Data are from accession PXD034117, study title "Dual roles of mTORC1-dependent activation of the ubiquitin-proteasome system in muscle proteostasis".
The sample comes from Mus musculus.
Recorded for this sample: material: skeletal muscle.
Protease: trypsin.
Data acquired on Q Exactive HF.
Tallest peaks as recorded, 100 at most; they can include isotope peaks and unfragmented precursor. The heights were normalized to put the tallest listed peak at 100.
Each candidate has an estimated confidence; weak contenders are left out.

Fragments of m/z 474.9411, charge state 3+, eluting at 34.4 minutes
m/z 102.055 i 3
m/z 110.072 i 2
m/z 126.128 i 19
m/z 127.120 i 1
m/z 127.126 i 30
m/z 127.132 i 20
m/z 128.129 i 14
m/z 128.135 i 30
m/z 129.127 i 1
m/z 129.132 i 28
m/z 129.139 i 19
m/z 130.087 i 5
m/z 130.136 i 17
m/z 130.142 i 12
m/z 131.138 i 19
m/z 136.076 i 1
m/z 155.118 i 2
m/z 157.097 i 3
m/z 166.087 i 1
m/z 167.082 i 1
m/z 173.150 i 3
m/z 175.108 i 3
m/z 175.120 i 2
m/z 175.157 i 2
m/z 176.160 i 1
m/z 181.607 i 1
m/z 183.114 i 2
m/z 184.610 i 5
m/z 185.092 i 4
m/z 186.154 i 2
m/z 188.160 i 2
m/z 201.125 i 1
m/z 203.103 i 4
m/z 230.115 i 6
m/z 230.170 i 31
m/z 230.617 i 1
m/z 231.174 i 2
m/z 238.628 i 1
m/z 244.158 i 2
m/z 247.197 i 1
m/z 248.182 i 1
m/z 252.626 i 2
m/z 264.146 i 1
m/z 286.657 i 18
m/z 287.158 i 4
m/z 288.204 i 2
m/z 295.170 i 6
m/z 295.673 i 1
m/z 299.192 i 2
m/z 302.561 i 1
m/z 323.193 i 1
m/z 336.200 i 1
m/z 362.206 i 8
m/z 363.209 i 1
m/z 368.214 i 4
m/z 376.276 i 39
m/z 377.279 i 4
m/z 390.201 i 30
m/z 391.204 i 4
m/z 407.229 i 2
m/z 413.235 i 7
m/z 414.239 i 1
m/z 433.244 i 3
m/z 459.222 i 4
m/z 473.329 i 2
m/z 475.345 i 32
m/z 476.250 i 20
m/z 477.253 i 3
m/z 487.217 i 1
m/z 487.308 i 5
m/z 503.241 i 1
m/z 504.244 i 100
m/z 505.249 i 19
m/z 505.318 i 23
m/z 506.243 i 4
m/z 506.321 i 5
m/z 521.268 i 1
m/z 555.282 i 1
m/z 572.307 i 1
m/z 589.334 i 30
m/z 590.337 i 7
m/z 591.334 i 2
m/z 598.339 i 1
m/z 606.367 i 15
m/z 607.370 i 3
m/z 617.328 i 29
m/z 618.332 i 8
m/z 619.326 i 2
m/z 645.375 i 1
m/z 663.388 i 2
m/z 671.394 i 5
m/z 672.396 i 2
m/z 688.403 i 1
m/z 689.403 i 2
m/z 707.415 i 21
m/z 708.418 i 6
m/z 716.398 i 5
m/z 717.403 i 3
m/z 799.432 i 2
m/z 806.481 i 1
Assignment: [+229.1629]-C[+57.0215]NIVTTEK[+229.1629]
Confidence in the match: high, 99%
Modified residues: a TMT 6/10/11-plex tag on the N-terminus, carbamidomethylation on C1 and a TMT 6/10/11-plex tag on K8; Chemical formula: C55[13C]8H109N13[15N]2O19S; Precursor error: +4.3 ppm; Intensity explained: 78%; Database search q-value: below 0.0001; Protein: Titin (Ttn, A2ASS6); Residues: 6920-6927; Organism: Mus musculus; Measured neutral mass: 1421.801 Da
Fragment assignments: 376.276 y1, 505.318 y2, 606.367 y3, 707.415 y4, 806.481 y5, 390.201 b1, 504.244 b2, 617.328 b3, 716.398 b4, 487.308 y2-H2O, 244.158 y2-H2O(2+), 295.170 y3-NH3(2+), 689.403 y4-H2O, 487.217 b2-NH3, 799.432 b5-H2O, 362.206 a1, 589.334 a3, 688.403 a4, 175.108 int(TT-CO), 183.114 int(VT-H2O), 185.092 int(TT-H2O), 201.125 int(VT), 203.103 int(TT), 102.055 imm E, 230.170 intact tag, 126.128 reporter ion, 127.120 reporter ion, 127.126 reporter ion, 127.132 reporter ion, 128.129 reporter ion, 128.135 reporter ion, 129.127 reporter ion, 129.132 reporter ion, 129.139 reporter ion, 130.136 reporter ion, 130.142 reporter ion, 131.138 reporter ion, 231.174 intact tag iso1, 295.673 y3-NH3(2+) iso1, 363.209 a1 iso1, 377.279 y1 iso1, 391.204 b1 iso1, 505.249 b2 iso1, 506.321 y2 iso1, 590.337 a3 iso1, 607.370 y3 iso1, 618.332 b3 iso1, 708.418 y4 iso1, 717.403 b4 iso1